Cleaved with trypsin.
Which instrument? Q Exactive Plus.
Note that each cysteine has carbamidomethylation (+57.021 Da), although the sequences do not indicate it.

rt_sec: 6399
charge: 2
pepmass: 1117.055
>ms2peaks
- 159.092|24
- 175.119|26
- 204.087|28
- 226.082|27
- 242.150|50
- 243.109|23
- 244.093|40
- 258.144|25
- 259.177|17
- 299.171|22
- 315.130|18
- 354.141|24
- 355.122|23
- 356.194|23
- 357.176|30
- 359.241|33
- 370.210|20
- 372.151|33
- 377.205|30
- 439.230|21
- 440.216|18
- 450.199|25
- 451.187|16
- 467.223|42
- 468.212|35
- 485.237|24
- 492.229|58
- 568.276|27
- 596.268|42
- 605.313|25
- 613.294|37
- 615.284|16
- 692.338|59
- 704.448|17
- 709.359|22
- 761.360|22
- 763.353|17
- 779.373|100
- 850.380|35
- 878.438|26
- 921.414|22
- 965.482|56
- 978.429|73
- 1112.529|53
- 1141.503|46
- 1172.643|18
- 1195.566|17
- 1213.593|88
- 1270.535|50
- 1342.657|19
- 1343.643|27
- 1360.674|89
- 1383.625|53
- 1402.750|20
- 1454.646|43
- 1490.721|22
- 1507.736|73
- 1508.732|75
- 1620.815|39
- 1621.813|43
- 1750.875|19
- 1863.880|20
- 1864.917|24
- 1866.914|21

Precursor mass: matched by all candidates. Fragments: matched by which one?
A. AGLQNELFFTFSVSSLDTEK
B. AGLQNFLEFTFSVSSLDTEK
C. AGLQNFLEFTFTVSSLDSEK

A, AGLQNELFFTFSVSSLDTEK. Matched b and y fragment ions: 16 for A, 13 for B and 7 for C.

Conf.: 0.99
Ion assignments: 226.082 is int. NE-H2O; 242.150 is b3+; 243.109 is int. QN; 244.093 is int. NE; 258.144 is y2-H2O+; 299.171 is int. GLQ; 354.141 is int. QNE-H2O; 356.194 is int. LQN; 357.176 is int. NEL; 370.210 is b4+; 372.151 is int. QNE; 377.205 is y3+; 467.223 is b5-NH3+; 485.237 is int. LQNE; 492.229 is y4+; 596.268 is b6-NH3+; 605.313 is y5+; 613.294 is b6+; 692.338 is y6+; 709.359 is b7-NH3+; 761.360 is y7-H2O+; 779.373 is y7+; 878.438 is y8+; 965.482 is y9+; 1112.529 is y10+; 1195.566 is y11-H2O+; 1213.593 is y11+; 1342.657 is y12-H2O+; 1343.643 is y12-NH3+; 1360.674 is y12+; 1490.721 is y13-NH3+; 1507.736 is y13+; 1508.732 is y13+ M+1; 1620.815 is y14+; 1621.813 is y14+ M+1; 1863.880 is y16+